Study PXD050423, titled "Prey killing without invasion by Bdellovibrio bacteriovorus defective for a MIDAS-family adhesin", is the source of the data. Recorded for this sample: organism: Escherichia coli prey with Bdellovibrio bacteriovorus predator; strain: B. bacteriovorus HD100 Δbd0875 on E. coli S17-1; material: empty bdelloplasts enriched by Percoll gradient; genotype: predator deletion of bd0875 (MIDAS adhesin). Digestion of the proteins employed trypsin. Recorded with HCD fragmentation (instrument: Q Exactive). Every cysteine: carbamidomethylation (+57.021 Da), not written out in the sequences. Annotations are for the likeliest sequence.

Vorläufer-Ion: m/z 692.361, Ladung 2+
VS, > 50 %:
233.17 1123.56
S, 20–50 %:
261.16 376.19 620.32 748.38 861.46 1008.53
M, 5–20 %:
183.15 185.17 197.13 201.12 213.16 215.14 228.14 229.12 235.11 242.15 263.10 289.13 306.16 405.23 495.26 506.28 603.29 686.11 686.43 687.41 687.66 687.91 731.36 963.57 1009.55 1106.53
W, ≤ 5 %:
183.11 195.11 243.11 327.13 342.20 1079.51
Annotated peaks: y2 +MR (306.16); y3 +V (405.23); y4 +T (506.28); y5 +N (620.32); y6 +Q (748.38); y7 +L (861.46); y8 +F (1008.53); y9 +D (1123.56); b2 +FI (261.16); b3 +D (376.19); y2-17 (289.13); y5-17 (603.29); y6-17 (731.36); y9-17 (1106.53); a2 (233.17); TV-18 internal (183.11); TV internal (201.12); ID internal (229.12); DF-28 internal (235.11); LQ internal (242.15); QN internal (243.11); DF internal (263.10)
Call: FIDFLQNTVMR
Match confidence: secure
Could also be: none close
Monoisotopic mass: 1382.7017 Da
Explained intensity: 80%
Cleavages seen: 8 of 10
Neutral mass: 1382.707 Da